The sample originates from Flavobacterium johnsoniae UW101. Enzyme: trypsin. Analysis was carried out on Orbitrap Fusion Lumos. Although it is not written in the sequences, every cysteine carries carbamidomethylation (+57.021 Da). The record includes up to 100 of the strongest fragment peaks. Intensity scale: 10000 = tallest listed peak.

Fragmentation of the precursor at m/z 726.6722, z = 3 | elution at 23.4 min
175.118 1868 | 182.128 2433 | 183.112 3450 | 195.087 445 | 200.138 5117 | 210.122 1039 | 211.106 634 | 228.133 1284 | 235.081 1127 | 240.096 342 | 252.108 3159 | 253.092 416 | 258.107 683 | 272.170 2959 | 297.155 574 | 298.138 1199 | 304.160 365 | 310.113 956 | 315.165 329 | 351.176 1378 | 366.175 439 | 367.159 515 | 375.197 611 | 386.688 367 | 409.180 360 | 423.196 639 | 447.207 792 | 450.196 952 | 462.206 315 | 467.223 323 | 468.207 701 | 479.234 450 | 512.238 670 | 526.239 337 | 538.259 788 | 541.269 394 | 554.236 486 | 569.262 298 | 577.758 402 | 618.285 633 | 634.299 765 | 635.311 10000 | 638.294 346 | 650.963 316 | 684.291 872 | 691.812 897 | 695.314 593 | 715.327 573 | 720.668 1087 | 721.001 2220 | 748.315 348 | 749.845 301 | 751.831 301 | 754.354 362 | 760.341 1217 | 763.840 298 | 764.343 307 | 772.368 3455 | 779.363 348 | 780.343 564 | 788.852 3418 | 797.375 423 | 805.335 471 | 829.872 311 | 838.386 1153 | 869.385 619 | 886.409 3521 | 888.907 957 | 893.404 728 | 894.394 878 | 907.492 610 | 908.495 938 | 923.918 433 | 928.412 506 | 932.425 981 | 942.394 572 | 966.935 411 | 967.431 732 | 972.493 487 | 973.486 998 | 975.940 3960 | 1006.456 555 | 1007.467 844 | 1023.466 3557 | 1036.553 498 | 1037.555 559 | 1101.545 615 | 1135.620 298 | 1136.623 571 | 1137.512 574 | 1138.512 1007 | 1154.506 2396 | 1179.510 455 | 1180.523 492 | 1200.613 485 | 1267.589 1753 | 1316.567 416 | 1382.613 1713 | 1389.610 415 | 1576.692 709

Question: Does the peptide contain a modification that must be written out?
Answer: None.

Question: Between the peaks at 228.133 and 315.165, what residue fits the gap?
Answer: Taking the difference yields 87.032, in agreement with serine (S), residue mass 87.032.

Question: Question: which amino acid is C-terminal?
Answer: Arginine, written R.

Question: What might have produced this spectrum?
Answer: QVSSTVGHDLMHNHPYAER (confidence 99%)

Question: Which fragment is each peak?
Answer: 175.118 y1; 195.087 internal GH; 200.138 a2; 210.122 b2-H2O; 211.106 b2-NH3; 228.133 b2; 252.108 internal HN; 253.092 internal HD; 297.155 b3-H2O; 298.138 b3-NH3; 304.160 y2; 310.113 internal GHD; 315.165 b3; 366.175 internal HDL; 375.197 y3; 386.688 y6(2+); 409.180 internal VGHD; 423.196 internal GHDL; 447.207 b9-H2O(2+); 512.238 y8(2+); 538.259 y4; 569.262 b11-H2O(2+); 577.758 y9(2+); 618.285 y5-NH3; 634.299 y10(2+); 635.311 y5; 638.294 b12-NH3(2+); 650.963 y17(3+); 691.812 y11(2+); 695.314 b13-NH3(2+); 720.668 precursor-H2O(3+); 721.001 precursor-NH3(3+); 751.831 y12-NH3(2+); 754.354 y6-H2O; 760.341 y12(2+); 763.840 b14-NH3(2+); 764.343 b14-NH3(2+) iso1; 772.368 y6; 779.363 b8-NH3; 780.343 y13-NH3(2+); 788.852 y13(2+); 829.872 y14-NH3(2+); 838.386 y14(2+); 869.385 y7-NH3; 886.409 y7; 888.907 y15(2+); 893.404 b9-H2O; 894.394 b9-NH3; 923.918 y16-NH3(2+); 932.425 y16(2+); 966.935 y17-H2O(2+); 967.431 y17-NH3(2+); 975.940 y17(2+); 1007.467 b10-NH3; 1023.466 y8; 1138.512 b11-NH3; 1154.506 y9; 1267.589 y10; 1382.613 y11; 1389.610 b13-NH3; 1576.692 y13